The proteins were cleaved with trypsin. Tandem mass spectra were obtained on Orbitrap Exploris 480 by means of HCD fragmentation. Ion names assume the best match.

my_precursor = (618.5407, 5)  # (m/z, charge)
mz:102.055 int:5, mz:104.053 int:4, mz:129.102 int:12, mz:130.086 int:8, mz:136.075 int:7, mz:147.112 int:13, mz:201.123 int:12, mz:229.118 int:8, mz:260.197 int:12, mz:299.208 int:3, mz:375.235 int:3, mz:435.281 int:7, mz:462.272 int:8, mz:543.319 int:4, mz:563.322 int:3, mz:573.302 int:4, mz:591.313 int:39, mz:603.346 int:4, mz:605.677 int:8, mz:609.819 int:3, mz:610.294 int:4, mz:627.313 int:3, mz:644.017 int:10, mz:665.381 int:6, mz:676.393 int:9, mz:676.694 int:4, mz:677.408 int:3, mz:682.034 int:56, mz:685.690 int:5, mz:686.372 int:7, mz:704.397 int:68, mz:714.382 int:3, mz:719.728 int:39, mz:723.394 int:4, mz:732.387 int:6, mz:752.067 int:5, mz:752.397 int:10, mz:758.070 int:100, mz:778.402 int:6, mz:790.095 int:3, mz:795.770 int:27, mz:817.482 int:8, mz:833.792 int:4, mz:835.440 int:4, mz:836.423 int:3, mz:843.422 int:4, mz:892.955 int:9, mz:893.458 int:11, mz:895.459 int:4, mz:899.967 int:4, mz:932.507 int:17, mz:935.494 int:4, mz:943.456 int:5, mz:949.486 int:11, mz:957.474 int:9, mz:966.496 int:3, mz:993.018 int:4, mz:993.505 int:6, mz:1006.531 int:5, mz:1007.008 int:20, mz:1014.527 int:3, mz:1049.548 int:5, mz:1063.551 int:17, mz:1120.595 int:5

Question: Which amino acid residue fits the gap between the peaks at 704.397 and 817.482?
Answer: gap=113.085; residue=leucine or isoleucine (L/I); residue mass=113.084

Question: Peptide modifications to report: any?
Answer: The answer is no.

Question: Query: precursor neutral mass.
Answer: 3087.667 Da = 5 × (m/z − 1.00728).

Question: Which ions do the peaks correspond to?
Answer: 147.112 = y(1) | 260.197 = y(2) | 435.281 = y(8)++ | 543.319 = y(10)++ | 665.381 = y(12)++ | 605.677 = y(16)+++ | 644.017 = y(17)+++ | 682.034 = y(18)+++ | 719.728 = y(19)+++ | 758.070 = y(20)+++ | 795.770 = y(21)+++ | 299.208 = b(3) | 462.272 = b(4) | 591.313 = b(5) | 704.397 = b(6) | 817.482 = b(7) | 932.507 = b(8) | 129.102 = y(1)-H2O | 130.086 = y(1)-NH3 | 714.382 = y(13)-NH3++ | 573.302 = b(5)-H2O | 563.322 = a(5) | 201.123 = int LD-CO | 229.118 = int LD | 102.055 = immonium E | 104.053 = immonium M | 136.075 = immonium Y

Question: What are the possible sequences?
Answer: KGIYELLDINDTLRDMITDRAPSVVLK (0.99)

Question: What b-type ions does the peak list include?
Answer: b3, b4, b5, b6, b7 and b8.

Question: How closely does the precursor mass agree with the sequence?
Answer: Using the theoretical m/z of 618.5400, one obtains an error of +1.1 ppm.